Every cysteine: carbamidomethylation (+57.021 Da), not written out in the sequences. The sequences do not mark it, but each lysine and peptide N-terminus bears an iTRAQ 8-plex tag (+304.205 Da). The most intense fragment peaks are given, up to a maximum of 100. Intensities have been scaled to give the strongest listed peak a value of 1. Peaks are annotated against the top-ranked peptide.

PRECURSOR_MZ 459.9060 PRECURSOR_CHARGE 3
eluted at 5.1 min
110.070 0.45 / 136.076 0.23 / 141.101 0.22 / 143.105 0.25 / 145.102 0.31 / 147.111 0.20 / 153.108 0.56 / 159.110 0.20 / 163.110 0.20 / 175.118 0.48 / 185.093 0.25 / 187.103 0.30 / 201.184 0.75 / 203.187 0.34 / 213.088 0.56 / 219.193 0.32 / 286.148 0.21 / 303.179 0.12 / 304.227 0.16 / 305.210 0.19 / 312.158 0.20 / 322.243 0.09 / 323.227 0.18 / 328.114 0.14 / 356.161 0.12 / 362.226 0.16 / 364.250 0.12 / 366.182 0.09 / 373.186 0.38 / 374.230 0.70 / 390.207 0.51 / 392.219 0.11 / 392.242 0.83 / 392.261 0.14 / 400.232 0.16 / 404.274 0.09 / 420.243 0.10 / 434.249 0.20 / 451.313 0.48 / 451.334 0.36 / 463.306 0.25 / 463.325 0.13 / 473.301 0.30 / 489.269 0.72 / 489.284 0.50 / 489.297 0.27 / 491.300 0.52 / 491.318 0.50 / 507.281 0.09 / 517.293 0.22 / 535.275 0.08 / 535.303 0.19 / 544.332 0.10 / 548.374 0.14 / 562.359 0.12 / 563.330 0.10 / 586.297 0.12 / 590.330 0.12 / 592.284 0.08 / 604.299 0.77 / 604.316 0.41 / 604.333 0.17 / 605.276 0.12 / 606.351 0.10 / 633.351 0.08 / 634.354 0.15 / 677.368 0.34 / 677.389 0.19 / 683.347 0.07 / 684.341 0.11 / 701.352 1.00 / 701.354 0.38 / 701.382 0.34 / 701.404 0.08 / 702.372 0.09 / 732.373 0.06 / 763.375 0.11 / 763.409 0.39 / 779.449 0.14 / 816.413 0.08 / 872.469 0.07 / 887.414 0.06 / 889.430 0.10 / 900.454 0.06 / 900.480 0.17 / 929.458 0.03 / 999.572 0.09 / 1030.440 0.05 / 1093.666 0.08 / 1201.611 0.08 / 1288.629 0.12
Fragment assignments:
| m/z | ion |
|---|---|
| 175.118 | y1 |
| 286.148 | y2-NH3 |
| 303.179 | y2 |
| 305.210 | whole tag |
| 328.114 | int. DPD |
| 364.250 | a1 |
| 373.186 | y3-NH3 |
| 390.207 | y3 |
| 392.242 | b1 |
| 463.325 | a2 |
| 473.301 | b2-H2O |
| 489.284 | y4 |
| 491.318 | b2 |
| 544.332 | b3-H2O |
| 562.359 | b3 |
| 586.297 | y5-H2O |
| 604.299 | y5 |
| 677.368 | b4 |
| 683.347 | y6-H2O |
| 684.341 | y6-NH3 |
| 701.354 | y6 |
| 887.414 | y8 |
Sequences that fit:
1. SVADPDVSQR, probability 99%
Elemental formula: C50[13C]7H96N17[15N]O21; Calculated mass: 1376.7203 Da; Precursor mass error: -17.5 ppm; Explained intensity: 29%; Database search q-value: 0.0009; Observed mass: 1376.696 Da; Order taken from the database: none

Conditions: The sample was sourced from Arachis hypogaea. Recorded for this sample: run type: fraction series; material: shell; extract: high-pH reversed-phase peptide fraction; itraq channels: mixed treatment conditions. Protein digestion was performed with trypsin. Note that the instrument was TripleTOF 5600.